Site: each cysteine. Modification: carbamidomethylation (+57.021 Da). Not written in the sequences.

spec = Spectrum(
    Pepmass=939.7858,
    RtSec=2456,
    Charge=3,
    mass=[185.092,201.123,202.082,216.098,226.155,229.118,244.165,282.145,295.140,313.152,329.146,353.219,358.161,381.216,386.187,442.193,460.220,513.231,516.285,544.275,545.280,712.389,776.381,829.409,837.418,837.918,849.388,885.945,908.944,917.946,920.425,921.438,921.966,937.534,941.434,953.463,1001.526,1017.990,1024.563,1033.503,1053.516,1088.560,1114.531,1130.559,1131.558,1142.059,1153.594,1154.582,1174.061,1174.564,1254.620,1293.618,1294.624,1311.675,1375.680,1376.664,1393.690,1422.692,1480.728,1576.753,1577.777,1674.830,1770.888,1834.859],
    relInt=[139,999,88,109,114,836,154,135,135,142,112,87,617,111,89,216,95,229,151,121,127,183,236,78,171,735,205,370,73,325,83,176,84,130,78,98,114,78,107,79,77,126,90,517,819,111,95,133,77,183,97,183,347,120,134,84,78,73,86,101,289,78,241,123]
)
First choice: DLELPSQEAPSFQGTESPKPCKM[Oxidation]PK
How sure: 90%
Modifications: oxidation on M23; Formula: C121H193N31O42S2; Monoisotopic mass: 2816.3361 Da; Mass error: -0.2 ppm; Protein's organism: Homo sapiens; Order taken from the database: D1-L2, P5-Q7, P10-Q13, G14-E16, P18-K19, P20-M23, P24-K25
Assignments:
a2	201.123
y2-H2O	226.155
b2	229.118
y2	244.165
PSQ-H2O internal	295.140
PSQ internal	313.152
QEA internal	329.146
b3	358.161
KPC internal	386.187
PSQE internal	442.193
PSFQ internal	460.220
PSQEA internal	513.231
y6	776.381
y16-CH4SO++	885.945
y16-H2O++	908.944
y16++	917.946
y8-CH4SO	937.534
y17++	953.463
y8	1001.526
y18++	1017.990
y9-CH4SO	1024.563
y9	1088.560
y21-CH4SO++	1142.059
y21++	1174.061
y21++ isotope	1174.564
y12-CH4SO	1311.675
y12	1375.680
y16-CH4SO	1770.888

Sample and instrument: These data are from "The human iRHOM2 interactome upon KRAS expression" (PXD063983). The sample was prepared from Homo sapiens. Sample conditions: material: cells (anti-HA immunoprecipitate); genotype: HA-iRhom2 wild type; treatment: KRAS G12V expression; medium: DMEM high glucose with 10% FBS; extract: anti-HA pull-down, on-bead tryptic digest. Proteins were cut into peptides with trypsin. Spectra were acquired by HCD fragmentation; the instrument was Q Exactive.